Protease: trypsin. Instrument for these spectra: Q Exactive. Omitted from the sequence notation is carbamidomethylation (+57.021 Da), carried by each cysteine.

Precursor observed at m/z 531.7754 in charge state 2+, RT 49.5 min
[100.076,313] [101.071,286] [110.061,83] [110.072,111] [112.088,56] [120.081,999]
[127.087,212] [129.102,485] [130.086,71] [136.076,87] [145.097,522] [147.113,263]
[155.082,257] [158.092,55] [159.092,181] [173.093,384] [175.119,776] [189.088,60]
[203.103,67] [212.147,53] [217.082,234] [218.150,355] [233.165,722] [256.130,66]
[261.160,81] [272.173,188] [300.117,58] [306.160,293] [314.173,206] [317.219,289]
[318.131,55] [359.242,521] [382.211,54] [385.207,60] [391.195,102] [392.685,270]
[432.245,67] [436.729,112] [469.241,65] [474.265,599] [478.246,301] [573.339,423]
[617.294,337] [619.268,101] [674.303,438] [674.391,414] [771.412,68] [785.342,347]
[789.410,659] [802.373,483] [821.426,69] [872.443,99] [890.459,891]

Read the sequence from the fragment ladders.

The neutral mass calculated from the precursor m/z 531.7754 and charge 2+ is 1061.536 Da.

Take water plus a proton (19.018) as the start and read the y series from the C-terminus:
y1 175.119: +156.101 = R
y3 359.242: +184.123 = a gap that may be A + L/I (this step gives no order)
y4 474.265: +115.023 = D
y5 573.339: +99.074 = V
y6 674.391: +101.052 = T
y7 789.410: +115.019 = D
y8 890.459: +101.049 = T
From the last y ion to the whole peptide (MH+): 172.08 = a gap that may be A + T (this step gives no order)

Sequence with mass gaps: {172.08}TDTVD{184.123}R.

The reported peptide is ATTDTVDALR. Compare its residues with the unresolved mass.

The gap of 172.08 is AT, calculated 172.085.
The gap of 184.123 is AL, calculated 184.121.
The whole peptide comes to 1061.535 Da, against 1061.536 measured.

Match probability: 99%
Peak identities: 112.088 R-NH3 immonium | 145.097 a2 | 155.082 b2-H2O | 158.092 y1-NH3 | 173.093 b2 | 175.119 y1 | 189.088 TD-CO internal | 203.103 TT internal | 217.082 TD internal | 256.130 b3-H2O | 318.131 TTD internal | 359.242 y3 | 436.729 y8-H2O^2+ | 474.265 y4 | 573.339 y5 | 674.391 y6 | 771.412 y7-H2O | 789.410 y7 | 872.443 y8-H2O | 890.459 y8